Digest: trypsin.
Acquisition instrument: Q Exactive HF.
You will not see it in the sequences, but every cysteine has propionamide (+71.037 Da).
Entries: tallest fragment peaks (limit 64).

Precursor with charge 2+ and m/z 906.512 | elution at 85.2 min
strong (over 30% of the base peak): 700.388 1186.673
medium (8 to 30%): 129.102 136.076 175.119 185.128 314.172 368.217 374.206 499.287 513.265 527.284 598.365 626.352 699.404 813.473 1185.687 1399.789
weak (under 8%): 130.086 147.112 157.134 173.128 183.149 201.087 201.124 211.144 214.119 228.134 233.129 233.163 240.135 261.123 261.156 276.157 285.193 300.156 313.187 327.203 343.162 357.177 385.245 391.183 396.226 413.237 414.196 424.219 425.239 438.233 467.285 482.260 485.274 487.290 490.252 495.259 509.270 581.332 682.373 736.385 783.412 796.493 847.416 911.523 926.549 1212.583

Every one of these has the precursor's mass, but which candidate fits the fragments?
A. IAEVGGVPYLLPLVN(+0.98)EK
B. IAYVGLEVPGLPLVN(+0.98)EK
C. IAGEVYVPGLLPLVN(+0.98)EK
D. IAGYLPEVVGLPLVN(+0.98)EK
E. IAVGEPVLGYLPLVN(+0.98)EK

A

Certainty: 0.99
Fragment ions:
- 129.102: y1-H2O+
- 130.086: y1-NH3+
- 136.076: Y immonium
- 147.112: y1+
- 157.134: a2+
- 183.149: LP-CO internal
- 185.128: b2+
- 201.087: AE internal
- 211.144: LP internal
- 214.119: VGG internal
- 233.129: PY-CO internal
- 261.123: PY internal
- 276.157: y2+
- 300.156: AEV internal
- 313.187: VGGV internal
- 314.172: b3+
- 343.162: EVGG internal
- 357.177: AEVG internal
- 374.206: PYL internal
- 385.245: a4+
- 391.183: y3+
- 413.237: b4+
- 425.239: PLVN(+0.98) internal
- 487.290: PYLL internal
- 490.252: y4+
- 499.287: a6+
- 509.270: b6-H2O+
- 527.284: b6+
- 626.352: b7+
- 682.373: y6-H2O+
- 700.388: y6+
- 813.473: y7+
- 926.549: y8+
- 1186.673: y10+
- 1399.789: y13+